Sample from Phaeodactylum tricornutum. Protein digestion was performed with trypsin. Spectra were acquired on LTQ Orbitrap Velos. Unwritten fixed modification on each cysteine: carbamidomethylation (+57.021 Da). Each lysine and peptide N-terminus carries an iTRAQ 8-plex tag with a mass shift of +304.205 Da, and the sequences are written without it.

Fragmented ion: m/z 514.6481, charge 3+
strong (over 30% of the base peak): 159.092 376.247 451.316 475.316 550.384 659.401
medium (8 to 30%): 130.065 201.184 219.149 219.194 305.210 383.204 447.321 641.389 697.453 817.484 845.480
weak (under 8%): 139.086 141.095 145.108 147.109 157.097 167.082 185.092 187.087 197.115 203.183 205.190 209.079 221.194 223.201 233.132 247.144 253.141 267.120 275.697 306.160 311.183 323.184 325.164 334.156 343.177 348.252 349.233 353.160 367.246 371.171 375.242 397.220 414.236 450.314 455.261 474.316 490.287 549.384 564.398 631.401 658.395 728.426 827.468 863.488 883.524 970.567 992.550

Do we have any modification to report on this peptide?
Modifications to report: none.

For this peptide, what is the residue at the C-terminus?
It is lysine (K).

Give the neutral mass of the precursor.
1540.922 Da, calculated as (m/z − 1.00728) × 3.

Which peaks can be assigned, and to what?
451.32 = y1 | 550.38 = y2 | 275.70 = y2++ | 697.45 = y3 | 349.23 = y3++ | 883.52 = y4 | 970.57 = y5 | 376.25 = b1 | 475.32 = b2 | 659.40 = b4 | 845.48 = b5 | 992.55 = b6 | 641.39 = b4-H2O | 827.47 = b5-H2O | 348.25 = a1 | 447.32 = a2 | 817.48 = a5 | 157.10 = internal PS-CO | 167.08 = internal PS-H2O | 185.09 = internal PS | 219.15 = internal FV-CO | 247.14 = internal FV | 306.16 = internal WF-CO | 334.16 = internal WF | 353.16 = internal PSW-H2O | 371.17 = internal PSW | 159.09 = W immonium | 305.21 = cleaved tag

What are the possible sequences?
AVPSWFVK
Confidence: confident

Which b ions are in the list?
b1, b2, b4, b5 and b6.

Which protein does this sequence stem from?
isoleucine--tRNA ligase (PTTT1_LOCUS22731, A0A8J9X4S7), residues 386 to 393.

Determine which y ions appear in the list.
y1, y2, y3, y4 and y5.

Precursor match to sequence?
The error is -0.2 ppm, given a calculated m/z of 514.6482.